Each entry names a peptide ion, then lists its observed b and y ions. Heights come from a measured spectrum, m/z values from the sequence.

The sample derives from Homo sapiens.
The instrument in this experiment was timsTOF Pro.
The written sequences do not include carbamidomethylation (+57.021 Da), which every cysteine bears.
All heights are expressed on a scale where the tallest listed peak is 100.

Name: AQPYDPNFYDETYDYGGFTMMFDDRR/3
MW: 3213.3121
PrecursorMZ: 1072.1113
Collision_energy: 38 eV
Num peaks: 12
446.247 59 y3
460.219 76 b4
575.246 93 b5
666.795 79 y11++
748.326 100 y12++
933.410 42 b8
937.895 94 y15++
1002.417 66 y16++
1211.500 48 b10
1320.544 62 y21++
1378.057 74 y22++
1508.115 39 y24++

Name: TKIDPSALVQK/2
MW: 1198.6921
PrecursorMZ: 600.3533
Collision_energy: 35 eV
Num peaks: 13
230.150 58 b2
275.171 70 y2
343.234 55 b3
374.240 81 y3
458.261 39 b4
487.324 64 y4
555.314 25 b5
558.361 100 y5
742.446 53 y7
826.467 71 b8
857.473 48 y8
925.535 55 b9
970.557 77 y9

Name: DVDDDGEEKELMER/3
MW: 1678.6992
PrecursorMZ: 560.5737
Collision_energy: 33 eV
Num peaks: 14
304.162 50 y2
403.215 100 y6++
435.202 85 y3
532.258 78 y8++
548.286 79 y4
560.769 26 y9++
618.282 99 y10++
675.796 61 y11++
677.329 46 y5
733.309 80 y12++
805.424 34 y6
934.466 60 y7
1063.509 35 y8
1350.584 7 y11

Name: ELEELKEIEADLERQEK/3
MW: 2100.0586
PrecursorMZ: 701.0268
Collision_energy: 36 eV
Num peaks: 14
372.177 75 b3
560.315 42 y4
614.303 93 b5
680.341 100 y11++
689.358 45 y5
744.389 63 y12++
800.931 22 y13++
802.442 49 y6
865.452 46 y14++
871.441 34 b7
917.469 48 y7
929.973 37 y15++
988.506 42 y8
1117.548 46 y9

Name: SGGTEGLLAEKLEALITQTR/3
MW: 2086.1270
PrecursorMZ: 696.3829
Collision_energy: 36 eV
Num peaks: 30
401.743 54 y7++
404.225 32 y3
432.173 49 b5
466.264 41 y8++
489.194 36 b6
505.273 69 y4
586.854 48 y10++
602.278 75 b7
618.357 52 y5
651.375 56 y11++
686.893 100 y12++
715.362 38 b8
731.441 69 y6
743.435 39 y13++
786.399 76 b9
791.938 34 b16++
799.977 51 y14++
802.478 82 y7
828.488 91 y15++
893.009 71 y16++
915.442 29 b10
931.521 67 y8
943.533 92 y17++
1044.605 37 y9
1156.621 40 b12
1172.700 49 y10
1285.663 29 b13
1301.742 61 y11
1372.779 49 y12
1469.785 18 b15